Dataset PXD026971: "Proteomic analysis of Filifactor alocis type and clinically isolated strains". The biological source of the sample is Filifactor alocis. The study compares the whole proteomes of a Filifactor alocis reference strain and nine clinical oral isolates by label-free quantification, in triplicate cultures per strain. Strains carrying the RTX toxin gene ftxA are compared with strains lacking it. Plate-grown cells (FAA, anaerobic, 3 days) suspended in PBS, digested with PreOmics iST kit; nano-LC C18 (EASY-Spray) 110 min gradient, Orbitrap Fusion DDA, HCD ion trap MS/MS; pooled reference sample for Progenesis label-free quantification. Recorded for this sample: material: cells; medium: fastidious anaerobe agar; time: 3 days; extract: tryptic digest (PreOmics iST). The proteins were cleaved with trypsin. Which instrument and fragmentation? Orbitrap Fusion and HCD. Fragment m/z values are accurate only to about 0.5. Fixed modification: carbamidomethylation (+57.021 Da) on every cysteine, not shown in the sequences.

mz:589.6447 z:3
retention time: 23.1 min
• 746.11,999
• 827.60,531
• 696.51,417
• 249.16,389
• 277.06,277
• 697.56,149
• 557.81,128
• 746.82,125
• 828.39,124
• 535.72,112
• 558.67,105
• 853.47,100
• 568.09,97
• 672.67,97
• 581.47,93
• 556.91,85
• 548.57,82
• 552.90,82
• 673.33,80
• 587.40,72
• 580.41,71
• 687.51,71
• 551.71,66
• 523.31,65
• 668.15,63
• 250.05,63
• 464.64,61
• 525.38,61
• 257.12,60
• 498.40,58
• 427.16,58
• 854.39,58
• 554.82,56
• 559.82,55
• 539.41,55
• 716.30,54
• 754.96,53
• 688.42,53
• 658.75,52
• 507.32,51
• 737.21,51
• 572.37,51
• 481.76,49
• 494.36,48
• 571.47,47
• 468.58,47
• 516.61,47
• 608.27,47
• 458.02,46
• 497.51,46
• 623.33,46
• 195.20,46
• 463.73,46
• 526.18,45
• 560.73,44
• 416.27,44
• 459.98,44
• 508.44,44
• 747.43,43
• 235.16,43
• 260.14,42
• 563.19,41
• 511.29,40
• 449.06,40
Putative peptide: IYVGSEHKHEAQQLK (confident)
Modified residues: none | Chemical formula: C78H123N23O24 | Calculated monoisotopic mass: 1765.9111 Da | Mass error: +0.6 ppm | Matched intensity: 46% | Bond coverage: 7 of 14 | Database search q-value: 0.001 | Source protein: Large ribosomal subunit protein uL13 (rplM, D6GR79) | Location: 124-138 | Precursor neutral mass: 1765.912 Da
Peak identities: 260.14 is y2 +LK, 587.40 is y5 +AQQ, 716.30 is y6 +E, 853.47 is y7 +H, 696.51 is y12++, 746.11 is y13++ +V, 827.60 is y14++ +Y, 277.06 is b2 +IY, 249.16 is a2, 854.39 is y7 13C